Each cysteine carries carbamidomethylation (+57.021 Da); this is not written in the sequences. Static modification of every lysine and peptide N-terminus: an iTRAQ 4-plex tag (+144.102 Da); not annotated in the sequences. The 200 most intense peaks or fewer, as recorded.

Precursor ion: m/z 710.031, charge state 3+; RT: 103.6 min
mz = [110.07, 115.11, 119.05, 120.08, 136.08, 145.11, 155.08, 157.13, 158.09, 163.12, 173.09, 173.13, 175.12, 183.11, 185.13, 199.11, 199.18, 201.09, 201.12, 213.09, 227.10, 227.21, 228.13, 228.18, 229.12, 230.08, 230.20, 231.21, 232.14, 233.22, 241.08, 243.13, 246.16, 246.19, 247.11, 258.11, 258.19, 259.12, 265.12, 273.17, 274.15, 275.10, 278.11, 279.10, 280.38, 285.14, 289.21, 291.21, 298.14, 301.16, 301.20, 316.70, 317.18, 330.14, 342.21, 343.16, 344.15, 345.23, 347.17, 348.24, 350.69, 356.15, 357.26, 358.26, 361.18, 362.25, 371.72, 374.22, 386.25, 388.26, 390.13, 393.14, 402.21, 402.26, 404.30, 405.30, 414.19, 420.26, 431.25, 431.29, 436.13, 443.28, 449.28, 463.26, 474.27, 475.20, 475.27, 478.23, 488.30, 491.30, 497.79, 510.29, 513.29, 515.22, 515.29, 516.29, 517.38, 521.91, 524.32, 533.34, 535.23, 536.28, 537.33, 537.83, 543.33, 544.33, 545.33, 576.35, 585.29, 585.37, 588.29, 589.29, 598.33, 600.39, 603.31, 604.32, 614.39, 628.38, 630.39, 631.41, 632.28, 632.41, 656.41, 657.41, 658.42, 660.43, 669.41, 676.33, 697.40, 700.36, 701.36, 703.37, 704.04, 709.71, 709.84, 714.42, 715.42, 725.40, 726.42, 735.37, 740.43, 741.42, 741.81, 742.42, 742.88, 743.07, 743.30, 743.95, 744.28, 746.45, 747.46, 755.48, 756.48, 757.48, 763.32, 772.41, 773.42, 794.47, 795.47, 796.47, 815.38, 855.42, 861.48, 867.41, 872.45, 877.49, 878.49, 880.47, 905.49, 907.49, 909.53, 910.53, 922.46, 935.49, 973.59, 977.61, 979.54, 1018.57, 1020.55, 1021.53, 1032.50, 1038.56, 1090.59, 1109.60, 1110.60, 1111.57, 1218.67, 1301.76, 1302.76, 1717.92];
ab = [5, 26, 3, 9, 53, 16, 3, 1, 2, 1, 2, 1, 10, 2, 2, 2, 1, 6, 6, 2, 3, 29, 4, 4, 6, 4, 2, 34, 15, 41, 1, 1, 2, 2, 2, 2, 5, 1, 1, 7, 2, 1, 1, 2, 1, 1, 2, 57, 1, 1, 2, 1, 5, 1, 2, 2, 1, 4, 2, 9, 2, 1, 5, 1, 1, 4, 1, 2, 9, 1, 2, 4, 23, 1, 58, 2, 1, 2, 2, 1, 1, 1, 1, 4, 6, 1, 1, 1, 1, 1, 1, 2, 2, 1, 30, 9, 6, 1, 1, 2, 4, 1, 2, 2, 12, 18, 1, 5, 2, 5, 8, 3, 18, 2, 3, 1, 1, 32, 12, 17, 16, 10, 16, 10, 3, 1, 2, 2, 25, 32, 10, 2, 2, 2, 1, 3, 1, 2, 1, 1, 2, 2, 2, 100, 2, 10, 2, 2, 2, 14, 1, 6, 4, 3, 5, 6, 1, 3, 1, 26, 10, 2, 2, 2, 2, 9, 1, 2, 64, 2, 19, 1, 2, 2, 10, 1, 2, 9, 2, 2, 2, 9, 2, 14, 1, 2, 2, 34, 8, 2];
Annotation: 796.47 b6, 115.11 reporter, 697.40 b5, 598.33 b4, 632.28 y6, 145.11 intact tag, 232.14 y2, 175.12 y1, 386.25 b2, 763.32 y7, 258.19 b1, 535.23 y5, 347.17 y3, 158.09 y1-NH3, 230.20 a1, 669.41 a5
Interpretation: LQPDVVLLDLDMPGMN(deam)GR
Reliability: 90%
Molecular formula: C89[13C]3H154N23[15N]O29S2
Calculated mass: 2127.0826 Da
Matched intensity: 14%
Backbone bonds with an ion: 11 of 17
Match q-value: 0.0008
Measured neutral mass: 2127.071 Da
Stretches of unproven order: P3-D4, L7-D11, G14-M15

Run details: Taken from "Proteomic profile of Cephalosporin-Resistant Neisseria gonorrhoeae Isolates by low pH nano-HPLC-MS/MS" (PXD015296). Sampled organism(s): Neisseria gonorrhoeae. Sample conditions: material: cells; medium: GC agar; time: 20 h growth; extract: whole-cell lysate, tryptic peptides; itraq channels: reference strain ATCC 49226 (114) and three cephalosporin-resistant clinical isolates (115, 116, 117). The protease here was trypsin. MS/MS acquired on Q Exactive.